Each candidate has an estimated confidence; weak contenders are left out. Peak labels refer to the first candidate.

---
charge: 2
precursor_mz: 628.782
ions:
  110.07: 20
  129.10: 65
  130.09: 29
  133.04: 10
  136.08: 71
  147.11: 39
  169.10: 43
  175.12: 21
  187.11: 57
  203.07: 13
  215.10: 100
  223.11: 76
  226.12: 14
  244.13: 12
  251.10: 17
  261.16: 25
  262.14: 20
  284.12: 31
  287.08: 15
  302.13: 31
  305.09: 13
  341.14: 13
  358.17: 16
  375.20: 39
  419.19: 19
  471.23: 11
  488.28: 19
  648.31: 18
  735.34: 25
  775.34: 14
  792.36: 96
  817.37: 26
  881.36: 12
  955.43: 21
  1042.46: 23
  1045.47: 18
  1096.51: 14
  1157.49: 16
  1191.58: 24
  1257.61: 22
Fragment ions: 129.10 -> y1-H2O+, 130.09 -> y1-NH3+, 133.04 -> C(cam) immonium, 136.08 -> Y immonium, 147.11 -> y1+, 187.11 -> a2+, 203.07 -> internal DS, 215.10 -> b2+, 223.11 -> internal SY-CO, 244.13 -> y2-NH3+, 251.10 -> internal SY, 261.16 -> y2+, 284.12 -> b3-H2O+, 287.08 -> internal GSC[Carbamidomethyl]-H2O, 302.13 -> b3+, 305.09 -> internal GSC[Carbamidomethyl], 358.17 -> y3-NH3+, 375.20 -> y3+, 488.28 -> y4+, 648.31 -> y5+, 735.34 -> y6+, 775.34 -> y7-NH3+, 792.36 -> y7+, 955.43 -> y8+, 1042.46 -> y9+, 1157.49 -> y10+
Suggested sequence: VDSYGSC[Carbamidomethyl]LNNK - 99%
Mods: carbamidomethylation on C7; Intensity explained: 76%; Bond coverage: 10 of 10; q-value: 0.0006; Residues the ladder does not order: none

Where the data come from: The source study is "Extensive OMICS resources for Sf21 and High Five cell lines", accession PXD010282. Organisms in this study: Spodoptera frugiperda and Trichoplusia ni. Conditions of this sample: strain: Sf21; material: cells; extract: tryptic peptides, high pH reversed-phase prefractionated; method: MaxQuant Andromeda peak list, HCD FTMS. Proteolysis: trypsin. The peak lists were processed by MaxQuant, which moves fragments of known charge to their 1+ m/z.